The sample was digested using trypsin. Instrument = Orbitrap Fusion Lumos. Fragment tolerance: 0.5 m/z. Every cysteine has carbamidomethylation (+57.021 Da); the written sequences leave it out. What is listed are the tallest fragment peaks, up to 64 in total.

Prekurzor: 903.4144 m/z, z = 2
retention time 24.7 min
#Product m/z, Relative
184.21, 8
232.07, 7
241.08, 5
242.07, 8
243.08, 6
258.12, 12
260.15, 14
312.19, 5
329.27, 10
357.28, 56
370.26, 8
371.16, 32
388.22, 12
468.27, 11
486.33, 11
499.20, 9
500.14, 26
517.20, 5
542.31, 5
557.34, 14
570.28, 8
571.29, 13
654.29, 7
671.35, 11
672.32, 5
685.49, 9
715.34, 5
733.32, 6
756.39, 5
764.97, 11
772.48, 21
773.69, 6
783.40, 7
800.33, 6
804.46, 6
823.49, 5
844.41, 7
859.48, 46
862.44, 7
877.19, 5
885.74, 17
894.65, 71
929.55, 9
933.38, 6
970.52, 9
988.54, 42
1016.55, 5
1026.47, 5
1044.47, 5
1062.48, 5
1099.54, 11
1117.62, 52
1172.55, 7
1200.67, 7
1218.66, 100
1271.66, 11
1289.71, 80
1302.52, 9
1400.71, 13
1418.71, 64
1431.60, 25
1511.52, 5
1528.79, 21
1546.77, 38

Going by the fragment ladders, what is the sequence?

The precursor m/z of 903.4144 at charge 2+ translates to a neutral mass of 1804.814 Da.

Take water plus a proton (19.018) as the start and read the y series from the C-terminus:
y? 357.28: +338.26 = a gap, not read here
y? 486.33: +129.05 = E
y? 557.34: +71.01 = A
y? 685.49: +128.15 = K/Q
y? 772.48: +86.99 = S
y? 859.48: +87.00 = S
y? 988.54: +129.06 = E
y? 1117.62: +129.08 = E
y? 1218.66: +101.04 = T
y? 1289.71: +71.05 = A
y? 1418.71: +129.00 = E
y? 1546.77: +128.06 = K/Q
The last y ion falls 259.05 short of MH+, which corresponds to a gap consistent with C(+57.02) + V, or K/Q + M

b-ion series, N-terminus onward, starting at 1.007 (a proton):
b? 388.22: +387.21 = a gap, not read here
b? 517.20: +128.98 = E

Putting the steps together: <gap 259.05>(K/Q)EATEESS(K/Q)AE<gap 338.26>. This is not a full sequence.

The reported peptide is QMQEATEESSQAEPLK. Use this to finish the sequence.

- QM: calculated 259.099, observed 259.05
- PLK: calculated 338.232, observed 338.26
Peptide mass: 1804.815 Da (calculated).

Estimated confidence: very strong, 99%
Annotated peaks: 232.07 = a2; 242.07 = b2-H2O; 260.15 = b2 or y2; 357.28 = y3; 370.26 = b3-H2O; 371.16 = b3-NH3; 388.22 = b3; 468.27 = y4-H2O; 486.33 = y4; 499.20 = b4-H2O; 500.14 = b4-NH3; 517.20 = b4; 557.34 = y5; 570.28 = b5-H2O; 571.29 = b5-NH3; 671.35 = b6-H2O; 685.49 = y6; 764.97 = y14-H2O²⁺; 772.48 = y7; 800.33 = b7-H2O; 859.48 = y8; 894.65 = precursor-H2O²⁺; 929.55 = b8-H2O; 970.52 = y9-H2O; 988.54 = y9; 1016.55 = b9-H2O; 1099.54 = y10-H2O; 1117.62 = y10; 1200.67 = y11-H2O; 1218.66 = y11; 1271.66 = y12-H2O; 1289.71 = y12; 1302.52 = b12-H2O; 1400.71 = y13-H2O; 1418.71 = y13; 1431.60 = b13-H2O; 1528.79 = y14-H2O; 1546.77 = y14